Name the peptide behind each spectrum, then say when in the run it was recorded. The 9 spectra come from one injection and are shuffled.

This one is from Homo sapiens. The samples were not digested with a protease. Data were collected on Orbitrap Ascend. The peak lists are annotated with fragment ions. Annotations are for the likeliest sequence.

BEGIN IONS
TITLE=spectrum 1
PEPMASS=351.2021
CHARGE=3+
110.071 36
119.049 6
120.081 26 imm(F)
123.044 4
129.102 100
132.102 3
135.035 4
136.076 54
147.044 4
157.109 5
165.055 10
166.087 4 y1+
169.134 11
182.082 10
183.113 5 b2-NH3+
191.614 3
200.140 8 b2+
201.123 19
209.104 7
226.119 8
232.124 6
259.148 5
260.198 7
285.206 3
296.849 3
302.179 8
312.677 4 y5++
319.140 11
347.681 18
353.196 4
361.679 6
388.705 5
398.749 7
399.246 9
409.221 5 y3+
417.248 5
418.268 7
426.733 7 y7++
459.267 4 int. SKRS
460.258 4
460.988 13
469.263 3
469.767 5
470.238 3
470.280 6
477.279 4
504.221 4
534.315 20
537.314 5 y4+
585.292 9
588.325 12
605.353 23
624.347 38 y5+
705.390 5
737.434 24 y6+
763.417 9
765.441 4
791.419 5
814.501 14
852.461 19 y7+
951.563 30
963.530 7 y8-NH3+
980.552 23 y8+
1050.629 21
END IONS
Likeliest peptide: AKDLSKRSF (very high, 99%)
Retention time: 21.3 min

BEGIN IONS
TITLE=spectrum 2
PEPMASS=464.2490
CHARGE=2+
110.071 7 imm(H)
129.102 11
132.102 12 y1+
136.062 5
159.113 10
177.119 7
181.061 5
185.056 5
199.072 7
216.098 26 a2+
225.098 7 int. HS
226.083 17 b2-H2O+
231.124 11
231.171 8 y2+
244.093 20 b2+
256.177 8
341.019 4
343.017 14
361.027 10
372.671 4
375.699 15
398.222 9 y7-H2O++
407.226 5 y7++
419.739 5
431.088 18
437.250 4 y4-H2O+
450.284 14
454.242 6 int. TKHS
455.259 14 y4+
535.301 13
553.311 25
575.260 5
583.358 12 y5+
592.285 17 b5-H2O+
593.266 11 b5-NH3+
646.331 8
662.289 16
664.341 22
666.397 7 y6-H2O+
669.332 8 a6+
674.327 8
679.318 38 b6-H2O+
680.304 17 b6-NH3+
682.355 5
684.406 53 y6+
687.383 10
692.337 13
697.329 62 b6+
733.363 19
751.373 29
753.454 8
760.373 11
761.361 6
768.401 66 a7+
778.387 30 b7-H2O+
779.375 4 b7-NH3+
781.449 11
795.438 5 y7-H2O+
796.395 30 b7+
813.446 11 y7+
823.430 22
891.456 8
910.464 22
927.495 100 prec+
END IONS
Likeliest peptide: NETKHSVL (very high, 99%)
Retention time: 19.2 min

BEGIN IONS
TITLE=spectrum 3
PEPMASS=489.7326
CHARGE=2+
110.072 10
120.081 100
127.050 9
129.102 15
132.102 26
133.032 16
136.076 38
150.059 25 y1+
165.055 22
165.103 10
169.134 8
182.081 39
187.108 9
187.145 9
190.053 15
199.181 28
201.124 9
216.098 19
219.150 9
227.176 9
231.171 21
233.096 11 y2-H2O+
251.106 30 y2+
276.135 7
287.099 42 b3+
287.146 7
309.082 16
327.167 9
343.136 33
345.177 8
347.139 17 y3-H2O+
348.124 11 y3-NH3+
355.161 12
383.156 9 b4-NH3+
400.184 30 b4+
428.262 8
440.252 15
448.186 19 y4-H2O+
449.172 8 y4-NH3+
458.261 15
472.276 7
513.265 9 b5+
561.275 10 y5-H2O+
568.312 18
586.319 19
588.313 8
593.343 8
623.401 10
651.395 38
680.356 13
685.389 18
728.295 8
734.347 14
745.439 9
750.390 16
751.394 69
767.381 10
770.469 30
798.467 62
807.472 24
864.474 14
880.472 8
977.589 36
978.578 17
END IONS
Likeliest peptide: NGDIITNTM (very high, 99%)
Retention time: 65.3 min

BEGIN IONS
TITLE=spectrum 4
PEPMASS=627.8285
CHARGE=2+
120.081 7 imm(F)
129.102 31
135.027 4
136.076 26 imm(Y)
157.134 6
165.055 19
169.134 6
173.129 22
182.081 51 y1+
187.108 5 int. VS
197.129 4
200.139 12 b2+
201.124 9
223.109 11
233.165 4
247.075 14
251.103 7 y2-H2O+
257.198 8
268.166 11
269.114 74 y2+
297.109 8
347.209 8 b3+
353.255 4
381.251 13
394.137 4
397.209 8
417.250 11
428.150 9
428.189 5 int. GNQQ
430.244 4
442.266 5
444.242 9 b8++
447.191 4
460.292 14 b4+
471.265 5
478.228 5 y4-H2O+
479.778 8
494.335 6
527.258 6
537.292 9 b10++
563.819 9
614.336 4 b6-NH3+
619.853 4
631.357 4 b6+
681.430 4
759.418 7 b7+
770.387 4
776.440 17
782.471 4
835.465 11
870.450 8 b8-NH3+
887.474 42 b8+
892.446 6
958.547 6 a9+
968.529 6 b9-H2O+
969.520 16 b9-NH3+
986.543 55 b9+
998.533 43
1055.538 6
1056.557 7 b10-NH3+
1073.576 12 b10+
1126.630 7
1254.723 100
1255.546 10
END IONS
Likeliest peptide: AKFLGNQQVSY (very high, 98%)
Retention time: 60.4 min

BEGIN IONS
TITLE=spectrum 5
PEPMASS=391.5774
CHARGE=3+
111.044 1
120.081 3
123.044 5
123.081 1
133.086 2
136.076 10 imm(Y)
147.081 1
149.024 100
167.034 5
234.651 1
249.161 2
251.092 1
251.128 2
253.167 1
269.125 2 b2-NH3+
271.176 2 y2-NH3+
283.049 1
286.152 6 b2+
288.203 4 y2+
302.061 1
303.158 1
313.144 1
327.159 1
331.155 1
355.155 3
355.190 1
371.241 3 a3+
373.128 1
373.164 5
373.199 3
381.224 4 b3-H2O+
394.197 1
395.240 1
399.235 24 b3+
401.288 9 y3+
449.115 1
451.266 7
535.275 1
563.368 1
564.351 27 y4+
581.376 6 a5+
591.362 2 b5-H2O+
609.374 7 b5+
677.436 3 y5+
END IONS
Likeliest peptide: ERLPLYLRL (very high, 99%)
Retention time: 94.5 min

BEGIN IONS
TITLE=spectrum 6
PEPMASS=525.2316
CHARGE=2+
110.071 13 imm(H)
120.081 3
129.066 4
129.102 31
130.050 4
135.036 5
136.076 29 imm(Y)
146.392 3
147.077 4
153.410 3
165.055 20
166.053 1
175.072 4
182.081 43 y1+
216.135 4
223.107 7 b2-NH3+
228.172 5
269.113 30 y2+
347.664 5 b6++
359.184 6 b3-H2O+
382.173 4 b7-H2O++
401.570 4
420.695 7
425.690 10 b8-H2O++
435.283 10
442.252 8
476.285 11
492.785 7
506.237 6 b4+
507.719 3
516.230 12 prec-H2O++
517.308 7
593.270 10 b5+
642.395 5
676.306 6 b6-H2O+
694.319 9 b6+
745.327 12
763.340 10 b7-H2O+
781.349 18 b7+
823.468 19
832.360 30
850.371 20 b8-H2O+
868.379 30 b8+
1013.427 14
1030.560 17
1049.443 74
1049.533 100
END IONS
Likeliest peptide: (pyro)-QKHESTSSY (very high, 99%)
Retention time: 15.6 min

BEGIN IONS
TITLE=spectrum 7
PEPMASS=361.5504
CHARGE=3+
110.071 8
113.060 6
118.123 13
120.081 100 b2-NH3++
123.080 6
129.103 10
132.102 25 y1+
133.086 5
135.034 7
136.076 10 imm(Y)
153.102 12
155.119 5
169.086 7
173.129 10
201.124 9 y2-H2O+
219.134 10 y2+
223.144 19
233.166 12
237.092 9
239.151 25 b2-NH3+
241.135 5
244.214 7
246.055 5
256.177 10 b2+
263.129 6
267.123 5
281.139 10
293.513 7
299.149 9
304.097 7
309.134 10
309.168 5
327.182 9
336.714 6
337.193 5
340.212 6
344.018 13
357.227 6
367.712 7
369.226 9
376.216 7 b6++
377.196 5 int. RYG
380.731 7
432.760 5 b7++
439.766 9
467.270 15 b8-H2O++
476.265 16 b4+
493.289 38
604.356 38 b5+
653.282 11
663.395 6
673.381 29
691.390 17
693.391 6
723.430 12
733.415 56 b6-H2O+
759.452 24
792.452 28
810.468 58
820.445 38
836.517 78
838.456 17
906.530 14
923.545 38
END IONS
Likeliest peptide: VRYGKFLSL (very high, 99%)
Retention time: 78.8 min

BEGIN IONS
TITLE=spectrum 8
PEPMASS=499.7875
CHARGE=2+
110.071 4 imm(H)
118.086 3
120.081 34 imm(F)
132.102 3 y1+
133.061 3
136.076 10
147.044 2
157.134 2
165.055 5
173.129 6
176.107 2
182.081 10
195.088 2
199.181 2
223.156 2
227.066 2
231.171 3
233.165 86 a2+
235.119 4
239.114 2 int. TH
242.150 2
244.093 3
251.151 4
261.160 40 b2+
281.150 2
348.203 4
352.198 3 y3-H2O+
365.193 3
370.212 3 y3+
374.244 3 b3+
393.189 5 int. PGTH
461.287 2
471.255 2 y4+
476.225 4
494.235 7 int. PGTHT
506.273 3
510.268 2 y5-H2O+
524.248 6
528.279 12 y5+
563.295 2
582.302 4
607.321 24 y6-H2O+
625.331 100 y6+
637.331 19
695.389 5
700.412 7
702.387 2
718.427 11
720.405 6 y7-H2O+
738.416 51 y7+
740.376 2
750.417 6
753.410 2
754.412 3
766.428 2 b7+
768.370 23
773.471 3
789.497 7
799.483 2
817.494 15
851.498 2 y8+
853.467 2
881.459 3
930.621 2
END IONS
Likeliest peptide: FLLPGTHTL (very high, 99%)
Retention time: 86.7 min

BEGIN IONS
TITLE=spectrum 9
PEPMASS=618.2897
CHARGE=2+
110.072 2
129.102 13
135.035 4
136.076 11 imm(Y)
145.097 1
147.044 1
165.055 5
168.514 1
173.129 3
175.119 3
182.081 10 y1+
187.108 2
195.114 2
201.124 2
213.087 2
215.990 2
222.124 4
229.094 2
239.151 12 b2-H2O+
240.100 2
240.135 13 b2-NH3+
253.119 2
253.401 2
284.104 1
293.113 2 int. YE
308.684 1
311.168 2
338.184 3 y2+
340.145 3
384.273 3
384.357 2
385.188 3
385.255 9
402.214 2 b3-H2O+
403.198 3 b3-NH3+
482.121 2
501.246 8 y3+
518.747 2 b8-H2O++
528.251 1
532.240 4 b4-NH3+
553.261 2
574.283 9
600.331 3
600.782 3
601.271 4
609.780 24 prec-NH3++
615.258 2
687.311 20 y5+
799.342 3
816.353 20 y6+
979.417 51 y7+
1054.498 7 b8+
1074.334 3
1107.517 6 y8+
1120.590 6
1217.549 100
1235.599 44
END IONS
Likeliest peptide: QKYEGEYRY (very high, 99%)
Retention time: 34.8 min